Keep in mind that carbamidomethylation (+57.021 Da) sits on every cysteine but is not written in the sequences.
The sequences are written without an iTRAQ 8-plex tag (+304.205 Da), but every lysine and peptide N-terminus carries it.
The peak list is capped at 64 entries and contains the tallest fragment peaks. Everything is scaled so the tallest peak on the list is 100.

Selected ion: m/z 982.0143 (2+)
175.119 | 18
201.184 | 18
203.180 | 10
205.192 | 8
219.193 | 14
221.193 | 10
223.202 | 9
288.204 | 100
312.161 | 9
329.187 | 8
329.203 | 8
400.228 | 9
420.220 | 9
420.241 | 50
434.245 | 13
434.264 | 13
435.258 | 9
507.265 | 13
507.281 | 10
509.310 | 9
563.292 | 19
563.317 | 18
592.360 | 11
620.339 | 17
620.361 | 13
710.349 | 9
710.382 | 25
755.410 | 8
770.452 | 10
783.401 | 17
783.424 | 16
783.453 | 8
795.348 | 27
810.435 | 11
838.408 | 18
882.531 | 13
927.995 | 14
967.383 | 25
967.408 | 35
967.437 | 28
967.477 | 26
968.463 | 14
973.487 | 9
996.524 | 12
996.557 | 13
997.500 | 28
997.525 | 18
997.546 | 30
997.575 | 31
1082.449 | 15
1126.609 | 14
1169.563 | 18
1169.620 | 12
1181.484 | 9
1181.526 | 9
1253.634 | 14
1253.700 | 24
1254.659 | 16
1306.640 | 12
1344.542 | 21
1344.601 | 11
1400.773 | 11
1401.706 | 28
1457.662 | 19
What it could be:
* EEFGAEPELAVSAPGR	99%
Modified residues: only the fixed ones
Molecular formula: C79[13C]7H135N22[15N]O29
Precursor mass error: +7.1 ppm
Share of listed intensity explained: 17%
Bonds covered: 10 of 15
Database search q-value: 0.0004
Source protein: Galactokinase 1 (GALK1, A0ABI8ADP9)
Residues: 175-190
Residues the ladder does not order: G4-A5, P7-E8, A10-S12, P14-G15
Assigned peaks:
y1 175.12
y3-NH3 312.16
y3 329.19
y4 400.23
b1 434.25
b2 563.29
b3 710.35
y8 770.45
b5 838.41
b6 967.48
precursor-NH3^2+ 973.49
y10 996.56
y13 1253.63
b9 1306.64

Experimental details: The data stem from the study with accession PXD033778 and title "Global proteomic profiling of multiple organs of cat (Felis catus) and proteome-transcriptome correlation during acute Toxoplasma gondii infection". The sample material stems from Felis catus. The sample: time: 7 days post-infection. The proteins had been digested by trypsin. Instrument of acquisition: TripleTOF 5600.